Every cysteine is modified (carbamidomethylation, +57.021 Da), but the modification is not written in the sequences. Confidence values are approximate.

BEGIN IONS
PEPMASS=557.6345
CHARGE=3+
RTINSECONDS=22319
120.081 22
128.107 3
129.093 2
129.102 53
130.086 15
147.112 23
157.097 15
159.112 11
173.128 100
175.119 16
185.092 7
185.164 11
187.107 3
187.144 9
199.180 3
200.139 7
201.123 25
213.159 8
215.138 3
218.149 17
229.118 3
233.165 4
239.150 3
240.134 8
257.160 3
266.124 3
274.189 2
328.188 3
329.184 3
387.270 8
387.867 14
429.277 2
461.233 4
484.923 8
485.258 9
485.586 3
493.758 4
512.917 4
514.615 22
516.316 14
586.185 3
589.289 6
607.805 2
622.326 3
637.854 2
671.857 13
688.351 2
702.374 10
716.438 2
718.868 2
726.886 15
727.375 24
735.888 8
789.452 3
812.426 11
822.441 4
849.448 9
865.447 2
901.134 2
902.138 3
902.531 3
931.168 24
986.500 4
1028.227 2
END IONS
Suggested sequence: TVQKVEHFLQNEAK 99%
Mods: none | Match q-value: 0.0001 | Source protein: 6-phosphogluconate dehydrogenase, decarboxylating (TRIADDRAFT_64046, B3S0A8)
Assigned peaks: y1 = 147.112, y2 = 218.149, y4 = 461.233, y5 = 589.289, y6 = 702.374, y7 = 849.448, y8 = 986.500, y8++ = 493.758, y10++ = 607.805, y11++ = 671.857, y12++ = 735.888, b2 = 201.123, b3 = 329.184, b7 = 822.441, b8++ = 485.258, b12++ = 727.375, y1-H2O = 129.102, y1-NH3 = 130.086, y2-H2O = 200.139, y12-H2O++ = 726.886, b12-NH3++ = 718.868, a2 = 173.128, int(VE) = 229.118, int(QK) = 257.160, immonium F = 120.081

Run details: The material is from Trichoplax sp. H2. Sample conditions: material: whole animals. The peptides result from digestion with trypsin. The instrument in this experiment was Q Exactive; ions were fragmented by HCD.